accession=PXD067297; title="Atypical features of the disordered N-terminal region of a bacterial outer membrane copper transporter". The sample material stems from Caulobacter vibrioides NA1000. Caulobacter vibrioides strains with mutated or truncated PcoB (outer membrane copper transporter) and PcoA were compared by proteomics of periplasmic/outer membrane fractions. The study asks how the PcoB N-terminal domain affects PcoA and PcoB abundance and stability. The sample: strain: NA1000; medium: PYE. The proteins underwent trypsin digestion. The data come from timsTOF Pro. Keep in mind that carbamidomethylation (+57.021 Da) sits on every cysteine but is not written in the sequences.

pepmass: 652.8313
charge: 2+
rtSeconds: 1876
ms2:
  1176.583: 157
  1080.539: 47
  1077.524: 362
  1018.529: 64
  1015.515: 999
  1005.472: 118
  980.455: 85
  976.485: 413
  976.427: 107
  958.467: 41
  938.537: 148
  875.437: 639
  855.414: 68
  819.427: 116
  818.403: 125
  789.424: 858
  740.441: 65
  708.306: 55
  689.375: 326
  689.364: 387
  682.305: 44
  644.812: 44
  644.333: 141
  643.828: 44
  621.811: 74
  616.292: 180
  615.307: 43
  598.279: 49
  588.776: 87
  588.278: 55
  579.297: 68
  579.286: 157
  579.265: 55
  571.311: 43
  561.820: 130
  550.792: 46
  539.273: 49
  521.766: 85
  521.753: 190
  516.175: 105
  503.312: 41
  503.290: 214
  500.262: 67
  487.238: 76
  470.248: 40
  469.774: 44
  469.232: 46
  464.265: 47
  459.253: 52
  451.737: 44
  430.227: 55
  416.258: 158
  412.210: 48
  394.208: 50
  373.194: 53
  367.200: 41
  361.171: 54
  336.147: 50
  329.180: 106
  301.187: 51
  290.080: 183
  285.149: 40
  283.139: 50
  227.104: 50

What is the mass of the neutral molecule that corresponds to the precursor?
The neutral mass is 1303.648 Da, from (m/z − 1.00728) × 2.

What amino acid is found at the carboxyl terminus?
Arginine (R)

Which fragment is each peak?
416.26 [y4], 503.29 [y5], 689.38 [y6], 818.40 [y7], 875.44 [y8], 976.49 [y9], 1077.52 [y10], 539.27 [y10++], 1176.58 [y11], 329.18 [b4], 430.23 [b5], 616.29 [b7], 958.47 [y9-H2O], 412.21 [b5-H2O], 469.23 [b6-H2O], 598.28 [b7-H2O], 301.19 [a4], 643.83 [parent-H2O++], 644.33 [parent-NH3++]

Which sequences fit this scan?
AGVTTGEWSGALR 99%

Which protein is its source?
Methylmalonyl-CoA mutase MeaA-like protein (CCNA_03177, A0A0H3CCK3), residues 475 to 487.

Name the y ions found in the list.
y4, y5, y6, y7, y8, y9, y10 and y11.

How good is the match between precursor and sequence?
Theory gives m/z 652.8333; the error is then -3.1 ppm.

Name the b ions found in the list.
b4, b5 and b7.